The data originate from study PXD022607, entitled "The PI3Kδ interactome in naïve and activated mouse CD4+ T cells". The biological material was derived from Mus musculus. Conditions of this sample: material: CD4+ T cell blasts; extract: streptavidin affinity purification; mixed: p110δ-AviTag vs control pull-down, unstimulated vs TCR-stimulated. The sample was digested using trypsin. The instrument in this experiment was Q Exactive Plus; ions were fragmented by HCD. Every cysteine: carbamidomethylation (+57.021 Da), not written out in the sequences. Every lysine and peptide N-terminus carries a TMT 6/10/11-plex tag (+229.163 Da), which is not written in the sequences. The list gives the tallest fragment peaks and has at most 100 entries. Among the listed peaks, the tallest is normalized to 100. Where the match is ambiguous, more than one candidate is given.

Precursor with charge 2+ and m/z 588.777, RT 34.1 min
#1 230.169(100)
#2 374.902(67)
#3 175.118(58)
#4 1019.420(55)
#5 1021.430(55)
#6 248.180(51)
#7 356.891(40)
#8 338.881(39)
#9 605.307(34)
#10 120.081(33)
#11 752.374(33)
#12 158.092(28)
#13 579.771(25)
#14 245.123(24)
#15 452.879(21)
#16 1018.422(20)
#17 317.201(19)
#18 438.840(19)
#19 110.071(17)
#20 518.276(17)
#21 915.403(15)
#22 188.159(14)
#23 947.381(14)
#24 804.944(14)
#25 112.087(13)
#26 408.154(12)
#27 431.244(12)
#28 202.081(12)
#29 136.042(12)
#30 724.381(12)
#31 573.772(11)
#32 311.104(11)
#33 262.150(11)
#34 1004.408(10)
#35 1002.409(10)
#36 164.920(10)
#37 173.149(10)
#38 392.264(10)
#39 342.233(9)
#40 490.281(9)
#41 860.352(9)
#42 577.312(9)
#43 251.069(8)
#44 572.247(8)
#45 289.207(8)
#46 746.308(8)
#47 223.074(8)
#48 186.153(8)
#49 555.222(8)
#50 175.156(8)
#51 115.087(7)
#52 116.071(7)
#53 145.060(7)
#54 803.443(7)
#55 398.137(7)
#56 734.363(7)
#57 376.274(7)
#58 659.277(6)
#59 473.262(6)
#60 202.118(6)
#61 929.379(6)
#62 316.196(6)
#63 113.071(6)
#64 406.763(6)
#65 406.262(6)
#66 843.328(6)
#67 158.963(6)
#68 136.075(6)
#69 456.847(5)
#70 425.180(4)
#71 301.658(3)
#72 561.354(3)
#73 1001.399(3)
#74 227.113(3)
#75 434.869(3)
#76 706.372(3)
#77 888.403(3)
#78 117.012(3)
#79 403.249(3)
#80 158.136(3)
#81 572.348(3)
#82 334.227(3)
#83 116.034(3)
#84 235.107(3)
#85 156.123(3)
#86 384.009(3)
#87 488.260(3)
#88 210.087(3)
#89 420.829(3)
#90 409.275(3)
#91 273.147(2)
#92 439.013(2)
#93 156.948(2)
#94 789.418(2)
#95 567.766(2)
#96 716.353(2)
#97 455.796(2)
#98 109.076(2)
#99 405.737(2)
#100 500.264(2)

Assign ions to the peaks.
y1	175.118
y2	262.150
y3	425.180
y4	572.247
y5	659.277
y6	746.308
y7	860.352
b1	317.201
b2	431.244
b3	518.276
b4	605.307
b5	752.374
b6	915.403
y1-NH3	158.092
y2-NH3	245.123
y3-NH3	408.154
y4-NH3	555.222
y7-NH3	843.328
b3-H2O	500.264
b5-H2O	734.363
a1	289.207
a2	403.249
a3	490.281
a4	577.312
a5	724.381
precursor-H2O²⁺	579.771
int SFM(+31.99)	398.137
imm(R-NH3)	112.087
imm(F)	120.081
tag ion	230.169

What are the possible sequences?
* SNSSFM(+31.99)SR: 90%

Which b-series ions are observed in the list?
b1, b2, b3, b4, b5 and b6.

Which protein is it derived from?
Extended synaptotagmin-1 (Esyt1, Q3U7R1), residues 1049 to 1056.

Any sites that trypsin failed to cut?
The peptide contains none.

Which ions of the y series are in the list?
y1, y2, y3, y4, y5, y6 and y7.